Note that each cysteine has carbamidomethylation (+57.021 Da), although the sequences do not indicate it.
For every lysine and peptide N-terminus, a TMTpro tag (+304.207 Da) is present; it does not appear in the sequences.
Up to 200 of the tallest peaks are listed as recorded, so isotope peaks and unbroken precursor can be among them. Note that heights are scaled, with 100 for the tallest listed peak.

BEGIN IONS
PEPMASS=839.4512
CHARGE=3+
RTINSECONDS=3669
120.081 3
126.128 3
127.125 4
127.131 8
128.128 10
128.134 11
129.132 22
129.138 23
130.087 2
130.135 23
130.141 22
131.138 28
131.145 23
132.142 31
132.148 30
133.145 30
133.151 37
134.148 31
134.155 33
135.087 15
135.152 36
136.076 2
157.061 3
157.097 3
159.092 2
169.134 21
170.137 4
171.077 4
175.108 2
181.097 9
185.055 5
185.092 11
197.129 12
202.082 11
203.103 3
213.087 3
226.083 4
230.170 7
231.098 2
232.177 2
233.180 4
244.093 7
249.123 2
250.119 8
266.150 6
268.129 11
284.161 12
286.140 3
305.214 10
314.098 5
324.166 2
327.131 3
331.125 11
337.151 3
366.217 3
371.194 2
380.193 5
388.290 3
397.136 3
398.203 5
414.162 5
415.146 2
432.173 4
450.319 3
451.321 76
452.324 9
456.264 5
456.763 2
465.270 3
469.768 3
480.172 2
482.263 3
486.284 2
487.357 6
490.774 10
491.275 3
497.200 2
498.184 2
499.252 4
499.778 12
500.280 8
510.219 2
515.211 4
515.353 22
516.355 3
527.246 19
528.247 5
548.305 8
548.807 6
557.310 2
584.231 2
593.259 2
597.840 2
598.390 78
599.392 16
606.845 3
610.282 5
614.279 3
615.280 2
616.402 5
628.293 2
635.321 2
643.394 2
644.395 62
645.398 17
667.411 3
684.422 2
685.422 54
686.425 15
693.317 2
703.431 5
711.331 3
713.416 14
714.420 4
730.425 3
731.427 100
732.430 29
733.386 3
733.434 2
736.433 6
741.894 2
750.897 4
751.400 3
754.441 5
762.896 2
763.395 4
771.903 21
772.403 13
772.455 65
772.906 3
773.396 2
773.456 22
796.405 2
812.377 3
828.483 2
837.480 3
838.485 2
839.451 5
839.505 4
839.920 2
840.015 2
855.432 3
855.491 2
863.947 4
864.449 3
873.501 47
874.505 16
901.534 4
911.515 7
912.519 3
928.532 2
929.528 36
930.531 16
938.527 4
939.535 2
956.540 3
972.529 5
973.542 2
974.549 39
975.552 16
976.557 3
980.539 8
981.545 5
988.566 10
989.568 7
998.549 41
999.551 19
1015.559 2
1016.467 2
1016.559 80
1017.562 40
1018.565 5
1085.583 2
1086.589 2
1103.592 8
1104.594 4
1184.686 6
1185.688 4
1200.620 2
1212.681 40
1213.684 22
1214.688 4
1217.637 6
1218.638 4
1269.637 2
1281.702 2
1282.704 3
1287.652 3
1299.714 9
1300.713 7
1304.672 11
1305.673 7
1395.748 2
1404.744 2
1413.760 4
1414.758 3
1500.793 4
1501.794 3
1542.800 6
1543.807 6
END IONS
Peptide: PLESPTSPVSNETTSSFK (near certain)
Molecular formula: C98[13C]14H180N22[15N]4O38
Mass error: +0.6 ppm
Share of listed intensity explained: 84%
Protein match: A-kinase anchor protein 12 (Akap12, Q9WTQ5)
Residues: 267-284
Taxon: Mus musculus
Fragment annotation: 731.427 = b4, 1016.559 = b7, 598.390 = y2, 451.321 = y1, 772.455 = y4, 644.395 = b3, 685.422 = y3, 873.501 = y5, 998.549 = b7-18, 1212.681 = b9, 1017.562 = b7 13C, 974.549 = y6, 133.151 = reporter ion, 929.528 = b6, 135.152 = reporter ion, 134.155 = reporter ion, 132.142 = reporter ion, 134.148 = reporter ion, 133.145 = reporter ion, 132.148 = reporter ion, 732.430 = b4 13C, 131.138 = reporter ion, 130.135 = reporter ion, 129.138 = reporter ion, 131.145 = reporter ion, 129.132 = reporter ion, 130.141 = reporter ion, 515.353 = b2, 1213.684 = b9 13C, 773.456 = y4 13C, 169.134 = int. PV-28, 999.551 = b7-18 13C, 527.246 = int. PVSNE, 645.398 = b3 13C, 599.392 = y2 13C, 874.505 = y5 13C, 930.531 = b6 13C, 975.552 = y6 13C, 686.425 = y3 13C, 713.416 = b4-18, 284.161 = int. SPV, 197.129 = int. PV, 185.092 = int. SP, 331.125 = int. SNE, 128.134 = reporter ion, 202.082 = int. SN, 1304.672 = y9, 268.129 = int. SPT-18, 305.214 = tag ion, 128.128 = reporter ion, 988.566 = a7, 452.324 = y1 13C, 1299.714 = b10, 1103.592 = y7, 127.131 = reporter ion, 244.093 = int. NE, 1300.713 = b10 13C, 911.515 = b6-18, 1305.673 = y9 13C, 989.568 = a7 13C, 1217.637 = y8, 1543.807 = b12 13C, 266.150 = int. SPV-18, 1542.800 = b12, 1184.686 = a9, 487.357 = a2, 398.203 = int. PVSN, 616.402 = a3, 754.441 = y4-18, 703.431 = a4, 528.247 = int. PVSNE 13C, 1018.565 = b7 13C2, 839.451 = precursor(3+), 750.897 = y11(2+), 127.125 = reporter ion, 1185.688 = a9 13C, 1214.688 = b9 13C2, 1500.793 = y11, 1413.760 = b11, 714.420 = b4-18 13C, 1104.594 = y7 13C, 901.534 = a6, 432.173 = int. SNET, 226.083 = int. NE-18, 170.137 = int. PV-28 13C, 1218.638 = y8 13C, 1287.652 = y9-17, 912.519 = b6-18 13C, 516.355 = b2 13C, 667.411 = y3-18, 286.140 = int. SPT, 126.128 = reporter ion, 1414.758 = b11 13C, 157.097 = int. SP-28, 976.557 = y6 13C2, 482.263 = int. PTSPV, 751.400 = y11(2+) 13C, 213.087 = int. ET-18, 1501.794 = y11 13C, 203.103 = int. TT, 956.540 = y6-18, 120.081 = immonium F, 1282.704 = b10-18 13C, 855.491 = y5-18, 733.434 = b4 13C2, 371.194 = int. SPVS, 1085.583 = y7-18, 828.483 = b5, 628.293 = int. PVSNET, 1086.589 = y7-18 13C, 1281.702 = b10-18, 741.894 = y11-18(2+), 1395.748 = b11-18, 175.108 = int. TT-28, 231.098 = int. ET

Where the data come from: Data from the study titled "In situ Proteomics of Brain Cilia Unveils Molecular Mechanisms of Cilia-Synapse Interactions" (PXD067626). The sample comes from Mus musculus. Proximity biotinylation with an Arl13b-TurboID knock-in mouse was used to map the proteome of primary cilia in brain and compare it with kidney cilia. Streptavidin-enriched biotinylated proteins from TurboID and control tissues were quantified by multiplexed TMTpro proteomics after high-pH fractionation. The sample: extract: streptavidin-enriched biotinylated proteins; fraction: fraction 6. Digestion: trypsin. Fragment ions were generated by HCD.